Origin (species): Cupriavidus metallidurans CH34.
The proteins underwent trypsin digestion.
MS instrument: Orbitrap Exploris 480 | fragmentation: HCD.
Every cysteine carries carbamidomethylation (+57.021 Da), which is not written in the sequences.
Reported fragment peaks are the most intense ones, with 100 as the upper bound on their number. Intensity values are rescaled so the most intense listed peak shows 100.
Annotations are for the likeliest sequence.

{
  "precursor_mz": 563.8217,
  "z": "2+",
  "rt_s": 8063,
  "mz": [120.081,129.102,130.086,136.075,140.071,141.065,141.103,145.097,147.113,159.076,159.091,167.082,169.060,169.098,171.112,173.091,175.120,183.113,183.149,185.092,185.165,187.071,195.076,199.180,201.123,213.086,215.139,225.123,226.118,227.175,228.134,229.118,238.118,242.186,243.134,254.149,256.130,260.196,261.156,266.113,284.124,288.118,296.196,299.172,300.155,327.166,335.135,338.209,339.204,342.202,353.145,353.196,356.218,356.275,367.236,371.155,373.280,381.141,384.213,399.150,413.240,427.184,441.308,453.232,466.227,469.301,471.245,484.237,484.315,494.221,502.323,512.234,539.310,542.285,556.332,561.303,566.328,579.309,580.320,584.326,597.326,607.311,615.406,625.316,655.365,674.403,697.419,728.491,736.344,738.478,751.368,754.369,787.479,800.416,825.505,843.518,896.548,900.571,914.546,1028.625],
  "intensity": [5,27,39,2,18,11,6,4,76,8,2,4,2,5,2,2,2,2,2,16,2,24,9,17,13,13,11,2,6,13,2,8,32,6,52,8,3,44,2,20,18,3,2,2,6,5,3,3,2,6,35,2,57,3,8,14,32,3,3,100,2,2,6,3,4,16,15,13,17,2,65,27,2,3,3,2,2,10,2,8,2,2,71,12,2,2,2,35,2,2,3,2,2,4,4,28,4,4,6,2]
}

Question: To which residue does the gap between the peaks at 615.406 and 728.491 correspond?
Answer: The difference is 113.085, which corresponds to leucine or isoleucine (L/I), residue mass 113.084.

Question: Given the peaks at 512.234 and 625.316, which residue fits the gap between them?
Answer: It works out to 113.082, which fits leucine or isoleucine (L/I) (residue mass 113.084).

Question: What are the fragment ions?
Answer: 399.15 b4 | 147.11 y1 | 615.41 y5 | 502.32 y4 | 356.22 int LIE | 243.13 int IE | 260.20 y2 | 130.09 y1-NH3 | 728.49 y6 | 373.28 y3 | 843.52 y7 | 129.10 y1-H2O | 512.23 b5 | 187.07 int AD | 266.11 b3-H2O | 284.12 b3 | 484.32 y4-H2O | 199.18 int LI-CO | 185.09 a2 | 469.30 int LIEL | 471.25 int DLIE | 371.16 a4 | 201.12 int DL-CO | 213.09 b2 | 484.24 a5 | 227.18 int LI | 625.32 b6 | 215.14 int IE-CO | 195.08 b2-H2O | 229.12 int DL | 159.08 int AD-CO | 914.55 y8 | 342.20 int DLI | 242.19 y2-H2O | 300.16 int ADL | 145.10 int TA-CO | 896.55 y8-H2O | 825.51 y7-H2O | 381.14 b4-H2O | 288.12 int TAD | 256.13 a3 | 338.21 int LIE-H2O | 225.12 int IE-H2O | 413.24 int ADLI | 736.34 b7-H2O | 607.31 b6-H2O | 597.33 a6 | 494.22 b5-H2O | 173.09 int TA

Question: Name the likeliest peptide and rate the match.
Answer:
  [Gln->pyro-Glu]-QTADLIELIK - near certain

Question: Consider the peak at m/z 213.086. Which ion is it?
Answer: What appears at m/z 213.086 is b2, namely the first 2 residues (QT), charge 1+.

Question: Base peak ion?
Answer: You are looking at b4 at m/z 399.150, which corresponds to the first 4 residues (QTAD), charge 1+.

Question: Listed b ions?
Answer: b2, b3, b4, b5 and b6.

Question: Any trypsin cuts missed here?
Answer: There are none.